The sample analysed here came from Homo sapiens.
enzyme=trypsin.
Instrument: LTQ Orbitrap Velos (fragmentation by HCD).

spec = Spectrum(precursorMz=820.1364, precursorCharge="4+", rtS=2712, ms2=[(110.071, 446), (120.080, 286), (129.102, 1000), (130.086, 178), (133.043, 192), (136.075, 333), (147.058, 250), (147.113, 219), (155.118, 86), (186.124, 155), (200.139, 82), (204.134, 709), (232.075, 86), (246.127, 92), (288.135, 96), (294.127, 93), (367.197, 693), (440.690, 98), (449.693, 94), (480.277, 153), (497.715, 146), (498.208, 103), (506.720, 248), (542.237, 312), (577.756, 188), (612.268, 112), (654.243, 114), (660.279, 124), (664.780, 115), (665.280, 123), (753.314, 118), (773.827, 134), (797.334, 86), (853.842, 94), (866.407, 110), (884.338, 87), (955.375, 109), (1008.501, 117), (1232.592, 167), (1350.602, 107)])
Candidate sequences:
1. KASEEDHTNAAC[Propionamide]FAC[Carbamidomethyl]ILLSHGEENVIYGK | 0.90
PTMs: propionamide on C12 and carbamidomethylation on C15
Theoretical neutral mass: 3276.5180 Da
Precursor error: -0.4 ppm
Bond coverage: 16 of 28
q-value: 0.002
Source protein: Caspase-7 (CASP7, P55210)
Position in protein: 125-153
Organism: Homo sapiens
Neutral mass: 3276.516 Da
Annotated peaks: 110.071 is H immonium; 120.080 is F immonium; 129.102 is y1-H2O+; 130.086 is y1-NH3+; 133.043 is C(cam) immonium; 136.075 is Y immonium; 147.113 is y1+; 186.124 is y2-H2O+; 200.139 is b2+; 204.134 is y2+; 232.075 is internal-AC[Carbamidomethyl]; 367.197 is y3+; 440.690 is b8-H2O++; 449.693 is b8++; 480.277 is y4+; 497.715 is b9-H2O++; 498.208 is b9-NH3++; 506.720 is b9++; 542.237 is b10++; 577.756 is b11++; 660.279 is b6+; 664.780 is b12++; 665.280 is b12++ iso1; 773.827 is b14++; 797.334 is b7+; 853.842 is b15++; 1008.501 is y9+; 1232.592 is y11+